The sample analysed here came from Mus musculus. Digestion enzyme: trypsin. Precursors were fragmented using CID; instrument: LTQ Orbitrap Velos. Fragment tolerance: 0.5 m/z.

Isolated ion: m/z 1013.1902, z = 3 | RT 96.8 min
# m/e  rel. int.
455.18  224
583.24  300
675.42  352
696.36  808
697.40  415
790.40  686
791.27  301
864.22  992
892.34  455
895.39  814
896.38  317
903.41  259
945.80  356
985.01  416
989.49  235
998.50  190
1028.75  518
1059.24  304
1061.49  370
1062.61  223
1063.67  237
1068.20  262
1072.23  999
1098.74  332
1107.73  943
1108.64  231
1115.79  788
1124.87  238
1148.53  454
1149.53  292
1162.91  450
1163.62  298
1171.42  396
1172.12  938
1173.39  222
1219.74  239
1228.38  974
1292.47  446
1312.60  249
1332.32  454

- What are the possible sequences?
  C(+125.05)LLQIQASSGENK(+229.16)YSGTLDC(+125.05)AK(+229.16)
P(correct): 99%
Competing matches: none found

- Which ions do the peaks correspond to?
  y(3) 675.42
y(4) 790.40
y(5) 903.41
y(7) 1061.49
y(8) 1148.53
y(11)(2+) 892.34
y(13)(2+) 985.01
y(14)(2+) 1028.75
y(15)(2+) 1072.23
y(16)(2+) 1107.73
y(17)(2+) 1171.42
y(18)(2+) 1228.38
y(19)(2+) 1292.47
b(3) 455.18
b(4) 583.24
b(5) 696.36
b(7) 895.39
b(13)(2+) 864.22
b(14)(2+) 945.80
b(15)(2+) 989.49
b(17)(2+) 1068.20
b(18)(2+) 1124.87
b(19)-H2O(2+) or b(19)-NH3(2+) 1173.39
b(5) M+1 697.40
y(4) M+1 791.27
b(7) M+1 896.38
y(7) M+1 1062.61
y(8) M+1 1149.53

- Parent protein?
  Mitochondrial carnitine/acylcarnitine carrier protein (Slc25a20, Q9Z2Z6), residues 136 to 157.